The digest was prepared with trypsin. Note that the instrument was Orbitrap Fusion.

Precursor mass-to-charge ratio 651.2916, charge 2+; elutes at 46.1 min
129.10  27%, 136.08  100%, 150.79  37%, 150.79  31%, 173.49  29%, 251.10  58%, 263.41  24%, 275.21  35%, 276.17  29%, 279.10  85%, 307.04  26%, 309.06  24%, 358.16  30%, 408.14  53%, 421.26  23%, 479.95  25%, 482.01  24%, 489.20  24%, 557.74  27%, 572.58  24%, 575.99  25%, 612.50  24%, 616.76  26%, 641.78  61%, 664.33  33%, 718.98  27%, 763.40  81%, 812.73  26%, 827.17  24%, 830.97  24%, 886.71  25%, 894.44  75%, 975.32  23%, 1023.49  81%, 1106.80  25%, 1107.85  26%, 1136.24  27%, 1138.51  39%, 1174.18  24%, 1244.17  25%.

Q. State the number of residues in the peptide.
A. Its length is 10 residues.

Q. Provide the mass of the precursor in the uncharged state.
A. The calculation (m/z − 1.00728) × 2 returns 1300.569 Da.

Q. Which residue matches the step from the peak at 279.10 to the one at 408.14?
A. The residue matching the gap of 129.04 is glutamate (E), residue mass 129.04.

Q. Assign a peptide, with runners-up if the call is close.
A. YDEMVEEMKK (near certain)

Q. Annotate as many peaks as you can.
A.
- 136.08: imm. Y
- 279.10: b2
- 1023.49: y8
- 763.40: y6
- 894.44: y7
- 251.10: a2
- 408.14: b3
- 1138.51: y9
- 275.21: y2
- 664.33: y5
- 358.16: internal VEE
- 129.10: y1-H2O
- 489.20: internal EMVE

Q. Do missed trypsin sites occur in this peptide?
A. 1, on the C-terminal side of K9.

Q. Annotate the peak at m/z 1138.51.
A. m/z: 1138.51 | Ion: y9 | Description: the last 9 residues (DEMVEEMKK), charge 1+

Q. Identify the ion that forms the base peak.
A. m/z: 136.08 | Ion: imm. Y | Description: the immonium ion of tyrosine

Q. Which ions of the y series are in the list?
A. y2, y5, y6, y7, y8 and y9.